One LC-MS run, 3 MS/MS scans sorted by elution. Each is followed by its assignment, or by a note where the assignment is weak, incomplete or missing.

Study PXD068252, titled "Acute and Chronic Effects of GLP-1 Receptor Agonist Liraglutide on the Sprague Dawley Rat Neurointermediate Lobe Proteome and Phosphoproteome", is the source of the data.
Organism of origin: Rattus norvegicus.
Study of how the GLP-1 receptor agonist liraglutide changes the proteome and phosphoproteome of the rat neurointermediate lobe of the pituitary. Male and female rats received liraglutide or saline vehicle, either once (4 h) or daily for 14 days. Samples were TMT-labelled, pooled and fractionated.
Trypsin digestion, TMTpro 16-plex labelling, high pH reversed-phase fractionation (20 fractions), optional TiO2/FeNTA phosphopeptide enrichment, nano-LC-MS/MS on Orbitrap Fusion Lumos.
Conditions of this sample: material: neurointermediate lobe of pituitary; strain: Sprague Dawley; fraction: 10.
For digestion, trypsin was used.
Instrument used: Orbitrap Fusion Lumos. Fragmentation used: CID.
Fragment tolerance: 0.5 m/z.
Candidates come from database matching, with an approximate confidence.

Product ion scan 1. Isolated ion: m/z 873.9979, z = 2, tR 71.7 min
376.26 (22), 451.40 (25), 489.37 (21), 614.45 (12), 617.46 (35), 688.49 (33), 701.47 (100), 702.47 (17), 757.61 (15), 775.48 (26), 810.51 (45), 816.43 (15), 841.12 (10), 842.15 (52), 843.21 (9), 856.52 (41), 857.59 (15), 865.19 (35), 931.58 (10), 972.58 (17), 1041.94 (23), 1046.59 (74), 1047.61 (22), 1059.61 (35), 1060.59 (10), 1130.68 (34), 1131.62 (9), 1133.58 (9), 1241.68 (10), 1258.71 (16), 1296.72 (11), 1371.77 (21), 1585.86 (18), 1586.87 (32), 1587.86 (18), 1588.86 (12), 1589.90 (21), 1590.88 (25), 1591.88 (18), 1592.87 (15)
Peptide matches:
- [TMTpro]-ALQASVGN[Deamidated]SYK[TMTpro]	very high
Calculated monoisotopic mass: 1745.9809 Da | Precursor error: +0.2 ppm | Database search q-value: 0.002
Fragment ions: y3 (701.47), b8 (1046.59), b6-H2O or y5-NH3 (856.52), b3 (617.46), prec-H2O++ (865.19), y7 (1059.61), y8 (1130.68), b4 (688.49), b5 (775.48), y1 (451.40), b1 (376.26), b8 iso1 (1047.61), b2 (489.37), y10 (1371.77), y3 iso1 (702.47), y6 (972.58), y9 (1258.71), y4 (816.43), y2 (614.45), b10 (1296.72), b7 (931.58), y7 iso1 (1060.59), y9-NH3 (1241.68), y8 iso1 (1131.62), b9 (1133.58)

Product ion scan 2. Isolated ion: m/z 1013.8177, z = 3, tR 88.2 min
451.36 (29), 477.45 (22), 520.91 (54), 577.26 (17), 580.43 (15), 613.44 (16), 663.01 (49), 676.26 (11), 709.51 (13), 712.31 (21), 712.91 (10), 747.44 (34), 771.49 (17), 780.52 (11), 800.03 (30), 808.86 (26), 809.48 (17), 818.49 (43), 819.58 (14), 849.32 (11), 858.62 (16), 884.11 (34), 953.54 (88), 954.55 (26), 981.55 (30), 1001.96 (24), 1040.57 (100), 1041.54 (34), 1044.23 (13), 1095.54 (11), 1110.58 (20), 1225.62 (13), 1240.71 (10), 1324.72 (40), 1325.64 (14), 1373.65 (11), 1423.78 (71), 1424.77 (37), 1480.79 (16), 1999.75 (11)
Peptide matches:
- [TMTpro]-TNNIAYEDVVGGEDW[Dioxidation]SPM[Oxidation]EEK[TMTpro]	moderate
- [TMTpro]-TNNIAYEDVVGGEDW[Dioxidation]SP[Oxidation]MEEK[TMTpro]	very low
These differ only in where the modification sits.
Fragment ions (best match): y6 (1040.57), y5 (953.54), b10 (1423.78), y6++ (520.91), b9++ (663.01), b5 (818.49), b9 (1324.72), b10 iso1 (1424.77), b4 (747.44), y6 iso1 (1041.54), b6 (981.55), y11-H2O++ (800.03), y1 (451.36), y11++ (808.86), y5 iso1 (954.55), y5++ (477.45), b10++ (712.31), b7 (1110.58), y10-H2O++ (771.49), b8++ (613.44), y12++ (858.62), b11 (1480.79), y2 (580.43), b9 iso1 (1325.64), b5 iso1 (819.58), y3 (709.51), b8 (1225.62), b16++ (1044.23), y10++ (780.52), y8 (1373.65), y7-H2O (1240.71)

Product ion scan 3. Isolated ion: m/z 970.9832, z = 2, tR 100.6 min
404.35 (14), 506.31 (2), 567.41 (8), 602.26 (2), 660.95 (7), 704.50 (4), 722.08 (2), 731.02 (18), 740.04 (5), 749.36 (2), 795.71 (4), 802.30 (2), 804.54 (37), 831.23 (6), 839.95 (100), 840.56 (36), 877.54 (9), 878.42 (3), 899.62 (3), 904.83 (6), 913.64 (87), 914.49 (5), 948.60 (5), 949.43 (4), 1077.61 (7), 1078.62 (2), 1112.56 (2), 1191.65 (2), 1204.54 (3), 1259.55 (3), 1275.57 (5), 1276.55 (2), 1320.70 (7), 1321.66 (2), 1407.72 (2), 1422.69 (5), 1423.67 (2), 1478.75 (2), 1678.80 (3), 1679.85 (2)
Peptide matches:
- [TMTpro]-VYPNVAENESAEAFP	high
Calculated monoisotopic mass: 1939.9488 Da | Precursor error: +1.6 ppm | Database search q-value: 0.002 | Termini: one end was not made by the enzyme
Fragment ions: b1 (404.35), b5 (877.54), b2 (567.41), b7 (1077.61), b9 (1320.70), b6 (948.60), b6 iso1 (949.43), b13 (1678.80), b5 iso1 (878.42), y12-H2O (1259.55), b11 (1478.75), b13 iso1 (1679.85), b10 (1407.72), b9 iso1 (1321.66), b7 iso1 (1078.62), b8 (1191.65)